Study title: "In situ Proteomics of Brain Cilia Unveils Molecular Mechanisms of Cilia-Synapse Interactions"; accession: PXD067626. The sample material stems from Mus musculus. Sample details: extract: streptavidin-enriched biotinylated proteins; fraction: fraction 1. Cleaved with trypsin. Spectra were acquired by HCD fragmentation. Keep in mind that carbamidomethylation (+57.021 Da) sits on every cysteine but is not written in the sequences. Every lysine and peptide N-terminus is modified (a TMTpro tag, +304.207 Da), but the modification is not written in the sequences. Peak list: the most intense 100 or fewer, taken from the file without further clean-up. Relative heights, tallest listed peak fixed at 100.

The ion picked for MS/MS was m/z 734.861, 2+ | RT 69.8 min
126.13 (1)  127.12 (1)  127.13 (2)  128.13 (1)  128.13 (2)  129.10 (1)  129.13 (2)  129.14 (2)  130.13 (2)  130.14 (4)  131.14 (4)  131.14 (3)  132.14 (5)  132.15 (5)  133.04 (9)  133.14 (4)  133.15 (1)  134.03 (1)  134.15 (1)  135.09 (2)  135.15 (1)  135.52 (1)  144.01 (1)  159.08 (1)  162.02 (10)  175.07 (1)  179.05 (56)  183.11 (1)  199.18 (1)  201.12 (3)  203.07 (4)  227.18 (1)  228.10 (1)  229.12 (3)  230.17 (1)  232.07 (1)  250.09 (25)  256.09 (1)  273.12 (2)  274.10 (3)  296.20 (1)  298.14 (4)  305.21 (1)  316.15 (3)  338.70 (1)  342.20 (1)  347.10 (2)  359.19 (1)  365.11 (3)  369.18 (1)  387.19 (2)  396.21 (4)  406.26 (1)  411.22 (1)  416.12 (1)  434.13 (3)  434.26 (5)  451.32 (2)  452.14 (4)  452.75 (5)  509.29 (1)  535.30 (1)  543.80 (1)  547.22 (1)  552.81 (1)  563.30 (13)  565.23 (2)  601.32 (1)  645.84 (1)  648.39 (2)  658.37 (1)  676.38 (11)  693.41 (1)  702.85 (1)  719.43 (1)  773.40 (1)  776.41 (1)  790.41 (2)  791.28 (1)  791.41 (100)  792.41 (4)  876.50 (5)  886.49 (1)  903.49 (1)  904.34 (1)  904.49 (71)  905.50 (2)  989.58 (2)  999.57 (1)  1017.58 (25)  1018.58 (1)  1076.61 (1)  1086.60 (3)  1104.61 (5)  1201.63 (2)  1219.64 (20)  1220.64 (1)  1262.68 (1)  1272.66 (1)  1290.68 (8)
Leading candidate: EEIDILSDAC - 99%
Modified residues: only the fixed ones; Molecular formula: C55[13C]7H102N12[15N]2O24S; Theoretical neutral mass: 1467.7088 Da; Matched intensity: 91%; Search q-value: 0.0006; Protein match: Mitochondrial proton/calcium exchanger protein (Letm1, Q9Z2I0); Taxon: Mus musculus; Termini: one end was not made by the enzyme
Peak assignments: 179.05 = y1 | 250.09 = y2 | 365.11 = y3 | 452.14 = y4 | 565.23 = y5 | 434.26 = b1 | 563.30 = b2 | 676.38 = b3 | 791.41 = b4 | 904.49 = b5 | 1017.58 = b6 | 1104.61 = b7 | 1219.64 = b8 | 1290.68 = b9 | 232.07 = y2-18 | 347.10 = y3-18 | 434.13 = y4-18 | 547.22 = y5-18 | 658.37 = b3-18 | 773.40 = b4-18 | 886.49 = b5-18 | 999.57 = b6-18 | 1086.60 = b7-18 | 1201.63 = b8-18 | 1272.66 = b9-18 | 406.26 = a1 | 535.30 = a2 | 648.39 = a3 | 876.50 = a5 | 989.58 = a6 | 1076.61 = a7 | 1262.68 = a9 | 175.07 = internal SD-28 | 183.11 = internal LS-18 | 199.18 = internal IL-28 | 201.12 = internal LS | 203.07 = internal SD | 227.18 = internal IL | 229.12 = internal ID | 256.09 = internal SDA-18 | 274.10 = internal SDA | 298.14 = internal LSD-18 | 316.15 = internal LSD | 342.20 = internal IDI | 387.19 = internal LSDA | 133.04 = imm C(cam) | 305.21 = tag ion | 126.13 = tag reporter | 127.12 = tag reporter | 127.13 = tag reporter | 128.13 = tag reporter | 128.13 = tag reporter | 129.13 = tag reporter | 129.14 = tag reporter | 130.13 = tag reporter | 130.14 = tag reporter | 131.14 = tag reporter | 131.14 = tag reporter | 132.14 = tag reporter | 132.15 = tag reporter | 133.14 = tag reporter | 133.15 = tag reporter | 134.15 = tag reporter | 135.15 = tag reporter | 792.41 = b4 isotope | 905.50 = b5 isotope | 1018.58 = b6 isotope | 1220.64 = b8 isotope